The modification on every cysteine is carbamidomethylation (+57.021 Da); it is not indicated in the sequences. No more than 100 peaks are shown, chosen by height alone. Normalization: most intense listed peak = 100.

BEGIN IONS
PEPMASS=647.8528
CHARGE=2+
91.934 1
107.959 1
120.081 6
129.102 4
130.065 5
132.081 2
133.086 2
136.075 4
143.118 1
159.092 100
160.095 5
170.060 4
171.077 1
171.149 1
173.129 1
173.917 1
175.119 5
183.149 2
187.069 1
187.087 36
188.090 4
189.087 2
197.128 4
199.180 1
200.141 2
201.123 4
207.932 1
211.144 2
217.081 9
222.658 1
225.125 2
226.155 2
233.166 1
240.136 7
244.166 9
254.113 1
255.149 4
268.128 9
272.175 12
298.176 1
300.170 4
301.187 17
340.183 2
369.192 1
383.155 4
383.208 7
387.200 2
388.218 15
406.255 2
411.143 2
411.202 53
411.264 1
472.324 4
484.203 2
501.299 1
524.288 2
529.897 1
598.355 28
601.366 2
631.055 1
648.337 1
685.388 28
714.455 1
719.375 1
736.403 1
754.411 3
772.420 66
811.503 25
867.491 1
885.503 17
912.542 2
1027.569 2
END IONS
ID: GN[Ammonia-loss]IDTPLELAIR 0.40
Observed mass: 1293.691 Da
Peak annotations: 175.119 is y1, 240.136 is a3, 268.128 is b3, 383.155 is b4, 406.255 is y7++, 472.324 is y4, 484.203 is b5, 601.366 is y5, 714.455 is y6, 811.503 is y7, 912.542 is y8, 1027.569 is y9

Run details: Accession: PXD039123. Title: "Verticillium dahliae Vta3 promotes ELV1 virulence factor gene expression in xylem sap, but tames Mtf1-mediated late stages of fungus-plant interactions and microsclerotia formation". The origin of the sample is Verticillium dahliae JR2. Experimental condition: strain: JR2; material: mycelium; medium: potato dextrose medium; time: 5 days growth; extract: GFP-Trap pull-down eluate. The protease here was trypsin. Mass spectrometer used: Q Exactive HF. Peaks come from MaxQuant's processed lists, in which most multiply charged fragments are given as 1+.